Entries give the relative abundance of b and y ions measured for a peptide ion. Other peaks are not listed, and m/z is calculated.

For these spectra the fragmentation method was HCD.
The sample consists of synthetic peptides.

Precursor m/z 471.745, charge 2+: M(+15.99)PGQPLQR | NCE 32
175.12 [0.31] y1; 245.10 [0.20] b2; 257.16 [0.05] y4^2
302.12 [0.06] b3; 303.18 [0.07] y2; 398.23 [0.31] y7^2
416.26 [0.09] y3; 430.18 [0.11] b4; 513.31 [1.00] y4
641.37 [0.19] y5; 698.39 [0.40] y6; 795.45 [0.24] y7

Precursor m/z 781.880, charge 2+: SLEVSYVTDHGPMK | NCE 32
147.11 [0.20] y1; 201.12 [0.96] b2; 330.17 [1.00] b3
375.21 [0.12] y3; 429.23 [0.09] b4; 432.23 [0.39] y4
567.77 [0.08] y10^2; 569.29 [0.45] y5; 617.30 [0.07] y11^2
684.31 [0.14] y6; 785.36 [0.38] y7; 884.43 [0.30] y8
1047.49 [0.32] y9; 1134.52 [0.91] y10; 1233.59 [0.25] y11
1362.64 [0.16] y12

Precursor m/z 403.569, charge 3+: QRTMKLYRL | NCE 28
132.10 [0.20] y1; 226.14 [0.02] y3^2; 282.68 [0.08] y4^2
285.17 [0.04] b2; 288.20 [0.05] y2; 323.18 [0.04] b5^2
379.72 [0.15] b6^2; 386.21 [0.16] b3; 451.27 [1.00] y3
461.25 [0.02] b7^2; 462.77 [0.03] y7^2; 517.26 [0.33] b4
539.30 [0.02] b8^2; 540.82 [0.05] y8^2; 564.35 [0.94] y4
645.35 [0.29] b5; 692.45 [0.18] y5

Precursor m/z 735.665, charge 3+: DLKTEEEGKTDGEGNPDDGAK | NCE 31
147.11 [0.51] y1; 229.12 [0.11] b2; 275.17 [0.74] y3
357.21 [0.12] b3; 390.20 [0.51] y4; 458.26 [0.24] b4
587.30 [0.12] b5; 602.28 [0.85] y6; 623.79 [0.26] b11^2
680.80 [0.17] y14^2; 716.32 [0.26] y7; 716.83 [0.10] b13^2
745.32 [0.22] y15^2; 745.34 [0.22] b14^2; 773.34 [0.50] y8
802.36 [0.19] b15^2; 809.84 [0.23] y16^2; 845.39 [0.17] b7
874.37 [0.24] y17^2; 902.39 [0.18] y9; 924.89 [1.00] y18^2
959.41 [0.47] y10; 988.94 [0.17] y19^2; 1074.43 [0.26] y11
1175.48 [0.41] y12

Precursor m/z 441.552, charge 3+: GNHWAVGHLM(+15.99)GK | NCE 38
147.11 [0.37] y1; 172.07 [0.11] b2; 204.13 [0.80] y2
248.11 [0.15] b4^2; 301.16 [0.25] y5^2; 309.13 [1.00] b3
329.67 [0.12] y6^2; 333.16 [0.06] b6^2; 351.17 [0.63] y3
379.20 [0.06] y7^2; 414.72 [0.04] y8^2; 430.20 [0.16] b8^2
464.25 [0.69] y4; 486.74 [0.02] b9^2; 495.21 [0.36] b4
566.25 [0.46] b5; 601.31 [0.18] y5; 658.33 [0.34] y6
665.32 [0.13] b6; 722.34 [0.18] b7; 757.40 [0.09] y7
828.44 [0.08] y8; 859.40 [0.05] b8

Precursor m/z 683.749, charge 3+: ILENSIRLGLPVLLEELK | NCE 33
147.11 [0.11] y1; 227.18 [0.33] b2; 260.20 [0.17] y2
356.22 [0.07] b3; 389.24 [0.08] y3; 413.74 [0.03] b7^2
470.79 [0.25] y8^2; 498.80 [0.04] b9^2; 518.28 [0.12] y4
527.33 [0.01] y9^2; 555.34 [0.02] b10^2; 603.86 [0.01] b11^2
631.37 [0.14] y5; 653.40 [0.07] b12^2; 690.43 [0.03] y12^2
709.94 [0.01] b13^2; 744.45 [0.27] y6; 746.98 [0.04] y13^2
766.48 [0.01] b14^2; 790.49 [0.08] y14^2; 826.48 [0.03] b7
843.52 [0.09] y7; 847.51 [0.32] y15^2; 912.04 [1.00] y16^2
940.57 [0.37] y8; 968.58 [0.44] y17^2; 996.58 [0.24] b9
1053.66 [0.02] y9; 1109.67 [0.25] b10; 1110.68 [0.16] y10
1223.76 [0.01] y11; 1305.79 [0.06] b12

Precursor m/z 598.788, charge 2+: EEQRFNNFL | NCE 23
132.10 [0.19] y1; 259.09 [0.12] b2; 279.17 [0.55] y2
387.15 [0.02] b3; 393.21 [0.07] y3; 402.69 [0.02] b6^2
459.71 [0.72] b7^2; 469.75 [0.01] y7^2; 507.26 [0.03] y4
533.24 [0.92] b8^2; 543.25 [0.11] b4; 654.32 [0.04] y5
690.32 [0.12] b5; 804.36 [0.25] b6; 810.43 [0.10] y6
918.41 [1.00] b7; 938.48 [0.18] y7; 1065.47 [0.20] b8